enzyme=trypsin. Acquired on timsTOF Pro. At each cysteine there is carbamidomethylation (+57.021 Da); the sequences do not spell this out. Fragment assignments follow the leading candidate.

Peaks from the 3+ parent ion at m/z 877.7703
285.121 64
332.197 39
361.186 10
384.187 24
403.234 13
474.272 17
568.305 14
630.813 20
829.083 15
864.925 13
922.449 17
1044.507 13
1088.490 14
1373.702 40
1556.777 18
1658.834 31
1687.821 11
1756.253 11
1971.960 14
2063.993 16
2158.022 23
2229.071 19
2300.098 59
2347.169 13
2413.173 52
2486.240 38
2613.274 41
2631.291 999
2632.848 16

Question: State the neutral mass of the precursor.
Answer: Taking the proton mass 1.00728 off the m/z and then multiplying by 3 gives 2630.289 Da.

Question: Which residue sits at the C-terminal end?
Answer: E (glutamate).

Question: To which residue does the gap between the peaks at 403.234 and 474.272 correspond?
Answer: With a residue mass of 71.037, alanine (A) matches the gap of 71.038.

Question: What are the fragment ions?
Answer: 2631.291 prec, 285.121 y2, 2300.098 y22, 2413.173 y23, 1373.702 b14, 332.197 b3, 1658.834 b17, 384.187 y3, 2158.022 y20, 630.813 b13²⁺, 2229.071 y21, 1556.777 y14, 922.449 y17²⁺, 474.272 b5, 2063.993 b20, 1971.960 y18, 1088.490 y9, 568.305 y5, 864.925 y16²⁺, 403.234 b4, 2347.169 b23

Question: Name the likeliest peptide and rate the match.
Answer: AFLAAADKDGDGKIGIDEFEALVHE, probability 0.99

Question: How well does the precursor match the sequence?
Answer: The m/z calculates to 877.7694, so the error is +1.0 ppm.

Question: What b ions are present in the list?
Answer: b3, b4, b5, b13, b14, b17, b20 and b23.

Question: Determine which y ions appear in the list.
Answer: y2, y3, y5, y9, y14, y16, y17, y18, y20, y21, y22 and y23.

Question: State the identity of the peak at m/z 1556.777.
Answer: m/z: 1556.777 | Ion: y14 | Description: the last 14 residues (GKIGIDEFEALVHE), charge 1+